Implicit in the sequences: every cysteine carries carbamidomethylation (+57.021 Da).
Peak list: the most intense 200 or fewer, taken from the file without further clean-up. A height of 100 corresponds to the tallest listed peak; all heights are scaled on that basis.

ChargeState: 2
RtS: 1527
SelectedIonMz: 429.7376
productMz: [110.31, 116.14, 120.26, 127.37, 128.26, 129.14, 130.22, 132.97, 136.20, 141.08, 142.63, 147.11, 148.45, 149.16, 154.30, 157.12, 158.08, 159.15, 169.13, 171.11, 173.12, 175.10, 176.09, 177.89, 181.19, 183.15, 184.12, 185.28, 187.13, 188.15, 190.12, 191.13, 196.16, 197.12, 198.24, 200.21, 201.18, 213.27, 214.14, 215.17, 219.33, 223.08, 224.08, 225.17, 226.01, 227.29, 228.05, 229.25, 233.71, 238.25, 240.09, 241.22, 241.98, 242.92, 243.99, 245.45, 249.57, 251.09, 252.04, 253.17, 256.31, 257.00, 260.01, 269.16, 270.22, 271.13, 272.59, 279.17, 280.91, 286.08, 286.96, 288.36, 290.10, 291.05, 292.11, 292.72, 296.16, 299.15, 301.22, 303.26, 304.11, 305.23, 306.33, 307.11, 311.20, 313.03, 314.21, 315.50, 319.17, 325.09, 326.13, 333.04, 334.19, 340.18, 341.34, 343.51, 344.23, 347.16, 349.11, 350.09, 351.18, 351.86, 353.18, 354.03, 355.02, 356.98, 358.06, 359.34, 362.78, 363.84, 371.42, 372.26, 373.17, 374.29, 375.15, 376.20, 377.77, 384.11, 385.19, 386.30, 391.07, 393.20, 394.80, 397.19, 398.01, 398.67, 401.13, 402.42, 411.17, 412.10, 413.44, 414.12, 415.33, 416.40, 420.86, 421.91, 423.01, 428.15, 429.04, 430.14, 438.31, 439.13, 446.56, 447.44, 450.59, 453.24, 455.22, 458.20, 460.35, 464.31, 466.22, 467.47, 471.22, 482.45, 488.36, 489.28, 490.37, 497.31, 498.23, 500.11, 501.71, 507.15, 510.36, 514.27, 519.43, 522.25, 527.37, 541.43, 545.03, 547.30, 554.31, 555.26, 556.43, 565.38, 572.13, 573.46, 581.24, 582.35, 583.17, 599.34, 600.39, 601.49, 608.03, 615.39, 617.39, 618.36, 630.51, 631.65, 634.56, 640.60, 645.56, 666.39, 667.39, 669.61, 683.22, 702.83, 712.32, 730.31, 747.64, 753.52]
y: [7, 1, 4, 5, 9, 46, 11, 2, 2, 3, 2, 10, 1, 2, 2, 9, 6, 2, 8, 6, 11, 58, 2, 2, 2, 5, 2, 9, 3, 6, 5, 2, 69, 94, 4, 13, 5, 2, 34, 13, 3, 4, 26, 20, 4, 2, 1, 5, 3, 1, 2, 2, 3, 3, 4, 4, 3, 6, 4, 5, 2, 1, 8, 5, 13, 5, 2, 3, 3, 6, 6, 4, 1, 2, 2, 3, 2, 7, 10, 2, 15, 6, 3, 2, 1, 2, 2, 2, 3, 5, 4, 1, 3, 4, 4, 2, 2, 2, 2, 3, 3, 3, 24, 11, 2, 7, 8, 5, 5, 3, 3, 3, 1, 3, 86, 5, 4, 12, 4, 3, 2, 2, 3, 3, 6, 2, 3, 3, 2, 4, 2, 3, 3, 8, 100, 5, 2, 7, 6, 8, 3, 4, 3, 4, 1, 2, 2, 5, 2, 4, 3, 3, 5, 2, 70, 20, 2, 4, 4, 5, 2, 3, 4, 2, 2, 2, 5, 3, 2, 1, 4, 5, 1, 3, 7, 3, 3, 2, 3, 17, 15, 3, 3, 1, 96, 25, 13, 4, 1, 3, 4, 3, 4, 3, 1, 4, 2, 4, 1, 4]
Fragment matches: 175.10 (y1 +R) | 304.11 (y2 +E) | 375.15 (y3 +A) | 488.36 (y4 +I) | 617.39 (y5 +E) | 555.26 (b5) | 157.12 (y1-H2O) | 599.34 (y5-H2O) | 224.08 (b2-H2O) | 353.18 (b3-H2O) | 466.22 (b4-H2O) | 214.14 (a2) | 420.86 (p-H2O++) | 376.20 (y3 13C) | 489.28 (y4 13C) | 556.43 (b5 13C) | 618.36 (y5 13C)
Proposed peptides:
1) QIEIAER	0.99
Source protein: Argininosuccinate synthase (argG, A0A1S1P3R3) | Residues: 111-117 | Observed mass: 857.461 Da

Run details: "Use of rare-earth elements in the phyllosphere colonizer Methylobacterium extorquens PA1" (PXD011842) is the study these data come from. Organism: Methylorubrum extorquens PA1. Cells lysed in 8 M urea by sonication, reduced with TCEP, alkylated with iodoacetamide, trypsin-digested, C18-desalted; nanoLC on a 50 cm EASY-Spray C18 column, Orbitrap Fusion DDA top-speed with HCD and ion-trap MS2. Conditions of this sample: strain: PA1; material: bacterial cells. Protein digestion was performed with trypsin. Instrument: Orbitrap Fusion; fragmentation: HCD. The fragment scans are low resolution (about ±0.5 m/z).